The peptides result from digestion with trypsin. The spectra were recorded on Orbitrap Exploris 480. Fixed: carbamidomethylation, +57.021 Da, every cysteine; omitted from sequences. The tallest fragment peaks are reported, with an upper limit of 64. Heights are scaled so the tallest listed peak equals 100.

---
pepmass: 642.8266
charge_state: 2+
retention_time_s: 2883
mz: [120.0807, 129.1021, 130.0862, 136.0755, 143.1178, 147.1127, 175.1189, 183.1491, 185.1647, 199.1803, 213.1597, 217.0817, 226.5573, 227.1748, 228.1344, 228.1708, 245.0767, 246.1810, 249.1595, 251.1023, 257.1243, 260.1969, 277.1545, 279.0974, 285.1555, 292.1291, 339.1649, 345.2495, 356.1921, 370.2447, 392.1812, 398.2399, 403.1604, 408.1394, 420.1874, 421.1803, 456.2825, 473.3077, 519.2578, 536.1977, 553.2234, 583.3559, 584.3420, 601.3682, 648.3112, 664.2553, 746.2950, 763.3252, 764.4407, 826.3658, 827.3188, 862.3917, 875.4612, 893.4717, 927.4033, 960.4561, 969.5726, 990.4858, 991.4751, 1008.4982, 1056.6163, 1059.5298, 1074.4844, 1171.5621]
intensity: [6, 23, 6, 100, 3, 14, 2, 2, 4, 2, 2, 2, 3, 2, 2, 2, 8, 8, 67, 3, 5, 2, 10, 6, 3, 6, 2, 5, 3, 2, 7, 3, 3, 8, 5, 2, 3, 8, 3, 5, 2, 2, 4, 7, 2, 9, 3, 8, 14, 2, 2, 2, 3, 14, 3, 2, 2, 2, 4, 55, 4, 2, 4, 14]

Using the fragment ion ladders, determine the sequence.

The neutral mass calculated from the precursor m/z 642.8266 and charge 2+ is 1283.639 Da.

y series | from C-terminus | start H2O + H+ (19.018):
y1 147.1127: +128.0949 = K
y2 246.1810: +99.0683 = V
y3 345.2495: +99.0685 = V
y4 473.3077: +128.0582 = Q
y5 601.3682: +128.0605 = Q
y7 893.4717: +292.1035 = a gap consistent with E + Y
y8 1008.4982: +115.0265 = D
y9 1171.5621: +163.0639 = Y
The gap from the last y ion to the whole peptide (MH+) is 113.08, which corresponds to L/I

b ladder as read from the N-terminus, with a proton (1.007) as the base:
b2 277.1545: +276.1472 = a gap consistent with L/I + Y
b3 392.1812: +115.0267 = D

Result: LYD[gap 292.1035]QQVVK, incomplete where a mass is shown. Mass does not tell L from I, so L stands for either.

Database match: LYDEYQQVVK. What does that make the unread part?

EY weighs 292.106, for the gap of 292.1035.
Whole peptide: calculated 1283.640 Da, measured 1283.639.

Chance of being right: 99%
Annotated peaks: y1-H2O 129.1021, y1-NH3 130.0862, imm. Y 136.0755, y1 147.1127, internal DE-CO 217.0817, internal QV 228.1344, y2-H2O 228.1708, internal DE 245.0767, y2 246.1810, a2 249.1595, internal YD-CO 251.1023, internal QQ 257.1243, b2 277.1545, internal YD 279.0974, internal YQ 292.1291, y3 345.2495, internal QQV 356.1921, b3 392.1812, internal YDE 408.1394, internal YQQ 420.1874, y4-NH3 456.2825, y4 473.3077, internal YQQV 519.2578, internal DEYQ 536.1977, y5-NH3 584.3420, y5 601.3682, y7-H2O 875.4612, y7 893.4717, y8-H2O 990.4858, y8-NH3 991.4751, y8 1008.4982, y9 1171.5621